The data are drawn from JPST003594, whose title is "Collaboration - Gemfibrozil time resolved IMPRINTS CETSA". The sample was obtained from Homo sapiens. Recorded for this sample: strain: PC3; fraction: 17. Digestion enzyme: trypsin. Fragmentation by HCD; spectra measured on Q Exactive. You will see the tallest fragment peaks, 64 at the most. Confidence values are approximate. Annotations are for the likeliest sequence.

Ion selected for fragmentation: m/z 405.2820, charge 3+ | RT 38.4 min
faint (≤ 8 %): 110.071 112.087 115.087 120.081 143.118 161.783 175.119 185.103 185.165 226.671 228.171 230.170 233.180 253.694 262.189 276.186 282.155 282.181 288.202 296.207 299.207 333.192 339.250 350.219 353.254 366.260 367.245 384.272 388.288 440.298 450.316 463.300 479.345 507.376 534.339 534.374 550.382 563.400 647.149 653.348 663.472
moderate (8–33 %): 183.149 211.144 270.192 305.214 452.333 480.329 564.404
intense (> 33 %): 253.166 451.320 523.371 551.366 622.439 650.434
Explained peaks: {"y1": 451.320, "y2": 564.404, "y3": 663.472, "b2": 270.192, "b3": 367.245, "b4": 480.329, "b5": 551.366, "b5^2": 276.186, "b6": 650.434, "b2-NH3": 253.166, "b3-NH3": 350.219, "b3-H2O^2": 175.119, "b4-NH3": 463.300, "b5-NH3": 534.339, "a3": 339.250, "a4": 452.333, "a5": 523.371, "a6": 622.439, "internal-PI-CO": 183.149, "internal-PI": 211.144, "internal-PIA": 282.181, "Imm-R-NH3": 112.087, "cleaved tag": 305.214}
Putative IDs:
- LRPIAVIK[+304.2071]	99%
Modified residues: a TMTpro tag on K8; Calculated mass: 1212.8243 Da; Intensity explained: 88%; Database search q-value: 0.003; From protein: RNA-splicing ligase RtcB homolog (RTCB, Q9Y3I0); Residues: 497-504; Organism: Homo sapiens